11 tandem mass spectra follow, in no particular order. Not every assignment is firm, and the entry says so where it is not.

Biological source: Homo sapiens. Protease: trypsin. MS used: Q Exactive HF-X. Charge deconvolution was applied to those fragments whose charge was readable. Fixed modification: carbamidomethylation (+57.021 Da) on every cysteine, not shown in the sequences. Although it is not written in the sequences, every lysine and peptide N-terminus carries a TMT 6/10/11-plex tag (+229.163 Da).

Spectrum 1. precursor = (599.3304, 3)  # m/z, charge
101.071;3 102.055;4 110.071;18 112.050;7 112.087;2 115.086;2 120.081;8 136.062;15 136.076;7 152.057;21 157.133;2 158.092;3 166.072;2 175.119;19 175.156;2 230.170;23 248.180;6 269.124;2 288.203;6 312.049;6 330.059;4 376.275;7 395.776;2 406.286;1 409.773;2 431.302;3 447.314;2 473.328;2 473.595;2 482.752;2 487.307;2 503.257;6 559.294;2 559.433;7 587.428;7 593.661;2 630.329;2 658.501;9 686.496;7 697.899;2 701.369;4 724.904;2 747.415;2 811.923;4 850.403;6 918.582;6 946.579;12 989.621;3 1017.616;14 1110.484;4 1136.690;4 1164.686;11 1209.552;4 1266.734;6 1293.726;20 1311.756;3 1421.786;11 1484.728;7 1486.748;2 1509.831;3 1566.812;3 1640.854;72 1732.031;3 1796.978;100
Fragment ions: {"y1 +R": 175.12, "y4 +QAE": 503.26, "y7 +AFE": 850.40, "y9 +ME": 1110.48, "y10 +V": 1209.55, "b1 +K": 587.43, "b2 +V": 686.50, "b4 +ME": 946.58, "b5 +A": 1017.62, "b6 +F": 1164.69, "b7 +E": 1293.73, "b8 +Q": 1421.79, "y1-17": 158.09, "a1": 559.43, "a2": 658.50, "a4": 918.58, "a5": 989.62, "a6": 1136.69, "parent-17(3+)": 593.66, "imm(Q)": 101.07, "imm(E)": 102.06, "imm(R-17)": 112.09, "imm(F)": 120.08, "cleaved tag": 230.17}
Proposed sequence: KVMEAFEQAER
Estimated confidence: 99%
Runners-up: none close
Modified residues: only the fixed ones
Matched intensity: 37%
Protein's organism: Homo sapiens

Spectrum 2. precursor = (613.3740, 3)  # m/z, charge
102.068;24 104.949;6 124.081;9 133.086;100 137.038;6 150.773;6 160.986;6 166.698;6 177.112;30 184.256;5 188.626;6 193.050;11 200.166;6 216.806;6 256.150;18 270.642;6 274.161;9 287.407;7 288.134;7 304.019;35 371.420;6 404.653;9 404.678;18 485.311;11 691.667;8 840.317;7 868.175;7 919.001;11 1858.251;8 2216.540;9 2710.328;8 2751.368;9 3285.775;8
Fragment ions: nothing assigned
Proposed sequence: VM[Oxidation]ALELGPHKIR
Estimated confidence: 60%
Runners-up: another sequence or form - 40%

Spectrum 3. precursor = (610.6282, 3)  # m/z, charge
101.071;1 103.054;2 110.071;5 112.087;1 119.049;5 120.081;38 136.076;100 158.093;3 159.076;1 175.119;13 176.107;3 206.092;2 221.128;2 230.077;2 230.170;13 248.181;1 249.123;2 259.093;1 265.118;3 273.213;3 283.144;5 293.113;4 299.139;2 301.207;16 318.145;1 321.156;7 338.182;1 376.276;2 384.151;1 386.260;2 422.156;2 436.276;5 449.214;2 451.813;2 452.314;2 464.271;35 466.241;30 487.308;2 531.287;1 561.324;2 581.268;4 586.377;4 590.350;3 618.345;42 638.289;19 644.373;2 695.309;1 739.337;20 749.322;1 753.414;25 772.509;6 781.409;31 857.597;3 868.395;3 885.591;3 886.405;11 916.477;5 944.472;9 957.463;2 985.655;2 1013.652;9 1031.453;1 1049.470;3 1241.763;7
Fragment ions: {"y1 +R": 175.12, "y2 +Y": 338.18, "y4 +GA": 466.24, "y5 +D": 581.27, "y6 +G": 638.29, "y7 +T": 739.34, "y8 +F": 886.41, "y9 +Y": 1049.47, "b1 +A": 301.21, "b2 +Y": 464.27, "b3 +P": 561.32, "b4 +G": 618.35, "b5 +Y": 781.41, "b6 +Y": 944.47, "y1-17": 158.09, "y2-17": 321.16, "y4-17": 449.21, "y8-18": 868.40, "y9-18": 1031.45, "a1": 273.21, "a2": 436.28, "a4": 590.35, "a5": 753.41, "a6": 916.48, "int(TG)": 159.08, "int(FT-28)": 221.13, "int(GDG)": 230.08, "int(FT)": 249.12, "int(YPG)": 318.15, "imm(R-17)": 112.09, "imm(F)": 120.08, "imm(Y)": 136.08, "cleaved tag": 230.17}
Proposed sequence: AYPGYYFTGDGAYR
Estimated confidence: 99%
Runners-up: none close
Modified residues: only the fixed ones
Matched intensity: 84%
Protein's organism: Homo sapiens

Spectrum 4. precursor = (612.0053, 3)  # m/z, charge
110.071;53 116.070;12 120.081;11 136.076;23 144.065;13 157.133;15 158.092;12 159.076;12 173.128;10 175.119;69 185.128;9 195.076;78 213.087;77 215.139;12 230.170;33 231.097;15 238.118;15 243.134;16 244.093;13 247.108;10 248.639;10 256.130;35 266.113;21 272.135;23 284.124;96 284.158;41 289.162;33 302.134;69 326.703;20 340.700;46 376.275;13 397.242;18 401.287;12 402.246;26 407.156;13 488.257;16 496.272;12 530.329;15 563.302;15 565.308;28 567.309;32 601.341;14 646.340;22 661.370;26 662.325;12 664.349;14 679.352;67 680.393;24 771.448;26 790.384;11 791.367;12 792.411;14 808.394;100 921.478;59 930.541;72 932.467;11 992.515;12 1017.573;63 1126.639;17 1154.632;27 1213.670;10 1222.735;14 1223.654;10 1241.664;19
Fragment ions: {"y1 +R": 175.12, "y4 +ANQ": 488.26, "y5 +L": 601.34, "y7 +GL": 771.45, "b3 +EGF": 563.30, "b4 +T": 664.35, "b5 +Q": 792.41, "y1-17": 158.09, "b4-18": 646.34, "b7-18": 932.47, "imm(F)": 120.08, "cleaved tag": 230.17}
Proposed sequence: EGFTQASLGLLANQR
Estimated confidence: 90%
Runners-up: none close
Modified residues: only the fixed ones
Matched intensity: 15%
Protein's organism: Homo sapiens

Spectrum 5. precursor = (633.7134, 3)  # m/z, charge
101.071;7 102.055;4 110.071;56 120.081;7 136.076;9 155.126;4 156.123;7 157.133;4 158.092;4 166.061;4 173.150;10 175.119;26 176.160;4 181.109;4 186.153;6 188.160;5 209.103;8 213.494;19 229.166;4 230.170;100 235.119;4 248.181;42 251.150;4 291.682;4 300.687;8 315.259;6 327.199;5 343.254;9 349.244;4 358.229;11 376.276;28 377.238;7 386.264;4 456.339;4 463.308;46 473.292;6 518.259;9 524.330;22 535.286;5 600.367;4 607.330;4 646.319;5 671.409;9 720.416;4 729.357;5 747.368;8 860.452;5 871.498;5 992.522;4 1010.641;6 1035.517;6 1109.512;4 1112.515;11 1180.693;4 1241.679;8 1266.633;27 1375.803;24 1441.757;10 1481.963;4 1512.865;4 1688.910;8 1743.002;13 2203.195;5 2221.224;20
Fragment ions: {"y1 +R": 175.12, "y4 +HLV": 524.33, "b1 +L": 343.25, "b2 +L": 456.34, "b8": 1375.80, "b9 +H": 1512.87, "y1-17": 158.09, "a1": 315.26, "imm(Q)": 101.07, "imm(H)": 110.07, "cleaved tag": 230.17}
Proposed sequence: LLSQTMKDHLVR
Estimated confidence: 90%
Runners-up: none close
Modified residues: only the fixed ones
Matched intensity: 36%
Protein's organism: Homo sapiens

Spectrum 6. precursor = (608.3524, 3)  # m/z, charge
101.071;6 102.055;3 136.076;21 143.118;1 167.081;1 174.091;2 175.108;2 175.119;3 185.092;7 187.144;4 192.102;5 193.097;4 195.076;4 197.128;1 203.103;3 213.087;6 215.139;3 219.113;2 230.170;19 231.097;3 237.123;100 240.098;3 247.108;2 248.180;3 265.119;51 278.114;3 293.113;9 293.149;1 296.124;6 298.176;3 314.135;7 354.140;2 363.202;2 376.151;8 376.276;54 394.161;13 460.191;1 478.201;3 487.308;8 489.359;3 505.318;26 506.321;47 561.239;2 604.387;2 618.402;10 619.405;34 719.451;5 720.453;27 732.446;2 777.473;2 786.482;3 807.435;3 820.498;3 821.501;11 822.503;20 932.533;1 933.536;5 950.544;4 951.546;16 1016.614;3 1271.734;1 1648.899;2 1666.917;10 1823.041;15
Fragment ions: {"y1 +R": 175.12, "y7": 807.44, "b5": 1016.61, "b8 +PGT": 1271.73, "parent": 1823.04, "imm(Q)": 101.07, "imm(E)": 102.06, "imm(Y)": 136.08, "cleaved tag": 230.17}
Proposed sequence: TQAKEPGTYTLR
Estimated confidence: 90%
Runners-up: none close
Modified residues: only the fixed ones
Matched intensity: 12%
Protein's organism: Homo sapiens

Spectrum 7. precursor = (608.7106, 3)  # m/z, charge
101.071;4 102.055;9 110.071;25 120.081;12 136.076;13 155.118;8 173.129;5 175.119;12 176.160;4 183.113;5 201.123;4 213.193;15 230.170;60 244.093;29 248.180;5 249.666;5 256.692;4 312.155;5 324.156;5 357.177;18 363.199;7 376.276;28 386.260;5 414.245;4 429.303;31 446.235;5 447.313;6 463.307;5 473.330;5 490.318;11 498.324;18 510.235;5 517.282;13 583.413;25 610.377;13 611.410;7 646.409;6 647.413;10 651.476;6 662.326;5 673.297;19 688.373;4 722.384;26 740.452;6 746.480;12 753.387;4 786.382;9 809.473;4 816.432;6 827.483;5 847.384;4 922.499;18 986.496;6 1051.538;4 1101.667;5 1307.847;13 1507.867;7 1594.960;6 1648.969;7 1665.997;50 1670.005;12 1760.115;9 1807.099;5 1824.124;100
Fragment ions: {"y1 +K": 376.28, "y2 +S": 463.31, "y3 +F": 610.38, "y7": 1307.85, "b3 +ATD": 517.28, "b6 +LKN": 1101.67, "parent": 1824.12, "imm(F)": 120.08, "cleaved tag": 230.17}
Proposed sequence: ATDLKNLFSK
Estimated confidence: 90%
Runners-up: none close
Modified residues: only the fixed ones
Matched intensity: 31%

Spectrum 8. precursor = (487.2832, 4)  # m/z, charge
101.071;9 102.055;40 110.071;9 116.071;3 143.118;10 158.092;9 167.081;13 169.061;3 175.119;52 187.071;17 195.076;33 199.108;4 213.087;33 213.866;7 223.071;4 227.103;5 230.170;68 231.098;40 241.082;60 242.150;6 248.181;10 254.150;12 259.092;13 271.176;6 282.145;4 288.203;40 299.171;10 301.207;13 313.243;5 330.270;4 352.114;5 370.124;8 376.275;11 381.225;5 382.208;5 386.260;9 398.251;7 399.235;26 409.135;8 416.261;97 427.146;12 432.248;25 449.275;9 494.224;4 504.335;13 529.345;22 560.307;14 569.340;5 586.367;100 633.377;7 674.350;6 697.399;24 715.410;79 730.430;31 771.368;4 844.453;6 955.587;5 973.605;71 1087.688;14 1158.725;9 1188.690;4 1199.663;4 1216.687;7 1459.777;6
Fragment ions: {"y1 +K": 376.28, "y2 +Q": 504.34, "y3 +E": 633.38, "y4 +P": 730.43, "y5 +K": 1087.69, "y6 +A": 1158.73, "b1 +A": 301.21, "b2 +M": 432.25, "b3 +Q": 560.31, "b4 +N": 674.35, "b7 +NAK": 1216.69, "b5-17": 771.37, "b7-17": 1199.66, "a7": 1188.69, "imm(Q)": 101.07, "imm(E)": 102.06, "cleaved tag": 230.17}
Proposed sequence: AMQNNAKPEQK
Estimated confidence: 90%
Runners-up: none close
Modified residues: only the fixed ones
Matched intensity: 23%
Protein's organism: Homo sapiens

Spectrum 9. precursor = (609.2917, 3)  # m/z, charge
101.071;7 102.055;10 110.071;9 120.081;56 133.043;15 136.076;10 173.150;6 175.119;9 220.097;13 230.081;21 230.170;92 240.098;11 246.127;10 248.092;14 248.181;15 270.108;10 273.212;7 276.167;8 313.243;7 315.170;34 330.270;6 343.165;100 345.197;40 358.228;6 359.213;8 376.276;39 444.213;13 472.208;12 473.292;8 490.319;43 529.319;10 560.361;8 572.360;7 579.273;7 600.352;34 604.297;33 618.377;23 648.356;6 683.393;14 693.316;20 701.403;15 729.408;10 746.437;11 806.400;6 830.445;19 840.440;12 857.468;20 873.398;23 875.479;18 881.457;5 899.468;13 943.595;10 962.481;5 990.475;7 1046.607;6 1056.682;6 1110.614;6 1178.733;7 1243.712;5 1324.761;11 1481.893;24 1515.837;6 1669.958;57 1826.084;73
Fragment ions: {"y1 +R": 175.12, "y2 +T": 276.17, "y5 +SSE": 579.27, "y6 +N": 693.32, "y7 +I": 806.40, "b1 +Q": 358.23, "b3 +MD": 604.30, "b6 +PGD": 873.40, "imm(Q)": 101.07, "imm(E)": 102.06, "imm(F)": 120.08, "cleaved tag": 230.17}
Proposed sequence: QMDPGDFINSSETR
Estimated confidence: 90%
Runners-up: none close
Modified residues: only the fixed ones
Matched intensity: 24%
Protein's organism: Homo sapiens

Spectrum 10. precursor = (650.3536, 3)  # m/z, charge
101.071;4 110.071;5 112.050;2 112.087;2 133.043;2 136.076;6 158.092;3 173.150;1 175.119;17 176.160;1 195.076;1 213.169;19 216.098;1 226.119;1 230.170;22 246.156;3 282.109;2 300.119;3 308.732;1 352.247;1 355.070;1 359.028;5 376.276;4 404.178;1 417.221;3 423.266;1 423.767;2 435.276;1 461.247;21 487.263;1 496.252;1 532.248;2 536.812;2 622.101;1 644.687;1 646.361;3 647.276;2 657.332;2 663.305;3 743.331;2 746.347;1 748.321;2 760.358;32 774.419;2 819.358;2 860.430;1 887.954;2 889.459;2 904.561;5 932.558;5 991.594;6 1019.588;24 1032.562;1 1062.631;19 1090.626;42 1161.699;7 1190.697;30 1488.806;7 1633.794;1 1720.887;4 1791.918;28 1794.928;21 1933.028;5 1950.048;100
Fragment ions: {"y1 +R": 175.12, "y2 +A": 246.16, "y4 +SQ": 461.25, "y6 +SD": 663.31, "y7 +P": 760.36, "b4(2+)": 423.27, "b5 +S": 932.56, "b6 +S": 1019.59, "b7 +A": 1090.63, "b11": 1488.81, "y1-17": 158.09, "y7-17": 743.33, "b7-18(2+)": 536.81, "a5": 904.56, "a6": 991.59, "a7": 1062.63, "int(PSD-18)": 282.11, "int(PSD)": 300.12, "imm(Q)": 101.07, "imm(R-17)": 112.09, "cleaved tag": 230.17}
Proposed sequence: GKSNSSAVPSDSQAR
Estimated confidence: 99%
Runners-up: none close
Modified residues: only the fixed ones
Matched intensity: 44%
Protein's organism: Homo sapiens

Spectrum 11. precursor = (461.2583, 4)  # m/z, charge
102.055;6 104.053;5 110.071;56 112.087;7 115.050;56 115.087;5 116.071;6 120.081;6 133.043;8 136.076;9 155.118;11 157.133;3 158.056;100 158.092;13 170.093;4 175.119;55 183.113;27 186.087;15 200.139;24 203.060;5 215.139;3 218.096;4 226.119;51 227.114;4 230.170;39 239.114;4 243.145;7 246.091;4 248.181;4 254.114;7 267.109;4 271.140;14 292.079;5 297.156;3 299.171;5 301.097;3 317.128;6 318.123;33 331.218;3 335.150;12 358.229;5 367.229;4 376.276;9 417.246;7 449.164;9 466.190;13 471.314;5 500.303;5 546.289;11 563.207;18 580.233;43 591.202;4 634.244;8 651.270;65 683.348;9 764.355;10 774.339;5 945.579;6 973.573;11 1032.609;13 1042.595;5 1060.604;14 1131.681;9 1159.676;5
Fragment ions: {"y1 +R": 175.12, "y3 +LE": 417.25, "y4 +E": 546.29, "y5 +H": 683.35, "b5": 973.57, "b6 +S": 1060.60, "b7 +V": 1159.68, "y1-17": 158.09, "b6-18": 1042.60, "a5": 945.58, "a6": 1032.61, "a7": 1131.68, "imm(E)": 102.06, "imm(H)": 110.07, "imm(R-17)": 112.09, "cleaved tag": 230.17}
Proposed sequence: DDVGKSVHELER
Estimated confidence: 99%
Runners-up: none close
Modified residues: only the fixed ones
Matched intensity: 29%
Protein's organism: Homo sapiens